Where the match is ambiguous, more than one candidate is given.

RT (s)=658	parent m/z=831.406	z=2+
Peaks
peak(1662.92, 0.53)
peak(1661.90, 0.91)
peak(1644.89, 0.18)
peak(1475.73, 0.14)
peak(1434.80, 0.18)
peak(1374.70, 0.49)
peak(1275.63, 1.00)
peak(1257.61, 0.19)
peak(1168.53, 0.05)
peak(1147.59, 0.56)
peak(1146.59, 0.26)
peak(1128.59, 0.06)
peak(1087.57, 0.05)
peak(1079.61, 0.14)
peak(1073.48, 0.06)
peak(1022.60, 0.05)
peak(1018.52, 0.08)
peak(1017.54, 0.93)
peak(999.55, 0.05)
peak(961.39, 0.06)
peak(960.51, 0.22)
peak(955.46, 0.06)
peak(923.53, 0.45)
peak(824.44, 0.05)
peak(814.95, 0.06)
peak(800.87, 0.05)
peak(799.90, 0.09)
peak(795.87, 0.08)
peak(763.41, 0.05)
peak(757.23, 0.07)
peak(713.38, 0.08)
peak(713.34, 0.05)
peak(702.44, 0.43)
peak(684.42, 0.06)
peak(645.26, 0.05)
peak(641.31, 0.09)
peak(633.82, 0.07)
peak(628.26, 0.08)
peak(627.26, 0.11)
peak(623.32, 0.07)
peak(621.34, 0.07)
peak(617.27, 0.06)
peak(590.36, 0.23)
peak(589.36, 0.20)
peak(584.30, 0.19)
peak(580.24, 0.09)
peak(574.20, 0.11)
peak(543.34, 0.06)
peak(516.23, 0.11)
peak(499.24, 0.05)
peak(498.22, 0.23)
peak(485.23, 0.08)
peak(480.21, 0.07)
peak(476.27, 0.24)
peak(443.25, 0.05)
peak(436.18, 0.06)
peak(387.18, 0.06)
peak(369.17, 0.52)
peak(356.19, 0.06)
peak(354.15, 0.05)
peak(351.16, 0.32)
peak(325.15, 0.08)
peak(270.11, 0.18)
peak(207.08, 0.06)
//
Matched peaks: b2-H2O 270.11; b3-H2O 369.17; b3 387.18; int. EIIS 443.25; y4 476.27; b4-H2O 498.22; b4 516.23; y5 589.36; a5 617.27; b5-H2O 627.26; b5 645.26; y6-H2O 684.42; y6 702.44; y8 960.51; y9-H2O 999.55; y9 1017.54; b9 1073.48; y10-H2O 1128.59; y10 1146.59; b10-H2O 1168.53; y11-H2O 1257.61; y11 1275.63; y12 1374.70; y13 1475.73
First choice: [+57.0215]-ETVEEGEEIISLEK (0.50); alternatively E[+57.0215]TVEEGEEIISLEK (0.35)
The doubt is over which residue is modified.
Source protein: Nuclear autoantigenic sperm protein (Nasp, Q99MD9) | Residues: 255-268 | Organism: Mus musculus | Neutral mass: 1660.797 Da

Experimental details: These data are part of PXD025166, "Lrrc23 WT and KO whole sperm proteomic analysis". Sampled organism(s): Mus musculus. Sample conditions: material: sperm; genotype: wild type; extract: urea lysate, trypsin digest. Proteins were cut into peptides with trypsin. The spectra were recorded on timsTOF Pro.